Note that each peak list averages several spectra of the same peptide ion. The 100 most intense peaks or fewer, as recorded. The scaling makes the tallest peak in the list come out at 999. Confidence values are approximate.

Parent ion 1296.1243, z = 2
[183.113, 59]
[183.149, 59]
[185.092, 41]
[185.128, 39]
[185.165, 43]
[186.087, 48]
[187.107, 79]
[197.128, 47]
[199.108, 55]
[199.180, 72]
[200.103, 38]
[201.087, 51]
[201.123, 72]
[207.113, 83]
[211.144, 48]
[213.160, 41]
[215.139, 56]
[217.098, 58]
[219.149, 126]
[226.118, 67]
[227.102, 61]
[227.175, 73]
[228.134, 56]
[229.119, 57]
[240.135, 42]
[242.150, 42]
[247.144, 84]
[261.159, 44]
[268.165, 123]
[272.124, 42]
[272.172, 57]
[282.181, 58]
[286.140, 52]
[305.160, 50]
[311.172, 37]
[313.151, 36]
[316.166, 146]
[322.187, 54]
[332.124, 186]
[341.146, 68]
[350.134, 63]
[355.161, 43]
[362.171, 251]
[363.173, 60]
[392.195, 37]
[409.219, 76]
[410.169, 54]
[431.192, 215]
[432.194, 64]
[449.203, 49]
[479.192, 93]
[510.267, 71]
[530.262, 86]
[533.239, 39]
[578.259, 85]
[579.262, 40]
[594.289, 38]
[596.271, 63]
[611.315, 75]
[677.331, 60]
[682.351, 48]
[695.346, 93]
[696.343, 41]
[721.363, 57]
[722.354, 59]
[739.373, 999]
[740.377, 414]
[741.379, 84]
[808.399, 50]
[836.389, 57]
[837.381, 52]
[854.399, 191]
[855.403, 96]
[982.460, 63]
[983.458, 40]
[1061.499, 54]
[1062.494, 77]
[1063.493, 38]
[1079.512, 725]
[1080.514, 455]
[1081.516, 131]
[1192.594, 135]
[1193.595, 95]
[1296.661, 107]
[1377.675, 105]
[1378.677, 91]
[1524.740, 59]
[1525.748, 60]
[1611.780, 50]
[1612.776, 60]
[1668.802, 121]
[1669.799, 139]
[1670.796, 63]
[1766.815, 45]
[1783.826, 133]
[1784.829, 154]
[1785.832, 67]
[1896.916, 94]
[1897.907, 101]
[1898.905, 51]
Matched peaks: 322.187: y2 +FR, 409.219: y3 +S, 510.267: y4 +T, 611.315: y5 +T, 682.351: y6 +A, 739.373: y7 +G, 854.399: y8 +N[Deamidated], 982.460: y10 +GA, 1079.512: y11 +P, 1192.594: y12 +L, 1377.675: y14 +GQ, 1524.740: y15 +F, 1611.780: y16 +S, 1668.802: y17 +G, 1783.826: y18 +N[Deamidated], 1896.916: y19 +L, 247.144: b2 +VF, 362.171: b3 +D, 596.271: b5 +FS, 695.346: b6 +V, 305.160: y2-NH3, 392.195: y3-NH3, 594.289: y5-NH3, 721.363: y7-H2O, 836.389: y8-H2O, 837.381: y8-NH3, 1061.499: y11-H2O, 1062.494: y11-NH3, 578.259: b5-H2O, 677.331: b6-H2O, 219.149: a2, 183.149: internal-LP-CO, 185.165: internal-VL-CO, 186.087: internal-GQ, 187.107: internal-SV, 201.123: internal-LN[Deamidated]-CO, 211.144: internal-LP, 213.160: internal-VL, 226.118: internal-PGA, 229.119: internal-LN[Deamidated], 242.150: internal-QL, 268.165: internal-LPG, 286.140: internal-LN[Deamidated]G, 332.124: internal-DFS-H2O, 341.146: internal-PGAN[Deamidated], 350.134: internal-DFS, 410.169: internal-FDF, 449.203: internal-DFSV, 363.173: b3 isotope, 579.262: b5-H2O isotope, 696.343: b6 isotope, 740.377: y7 isotope, 741.379: y7 2nd isotope, 855.403: y8 isotope, 983.458: y10 isotope, 1063.493: y11-NH3 isotope, 1080.514: y11 isotope, 1081.516: y11 2nd isotope, 1193.595: y12 isotope, 1378.677: y14 isotope, 1525.748: y15 isotope, 1612.776: y16 isotope, 1669.799: y17 isotope, 1670.796: y17 2nd isotope, 1784.829: y18 isotope, 1785.832: y18 2nd isotope, 1897.907: y19 isotope, 1898.905: y19 2nd isotope
Potential peptides:
1) VFDFSVLN[Deamidated]GSFGQLPGAN[Deamidated]GATTSFR | 98%
PTMs: deamidation on N8 and deamidation on N18
Calculated mass: 2590.2340 Da
Explained intensity: 79%
Backbone bonds with an ion: 19 of 24
From protein: Uncharacterized protein YjiH (yjiH, P39379)
Residues: 45-69
Taxon: Escherichia coli
Residues the ladder does not order: V1-F2, F4-S5, G12-Q13, G16-A17, F24-R25

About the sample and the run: The sample material stems from Escherichia coli. Fragmented using HCD.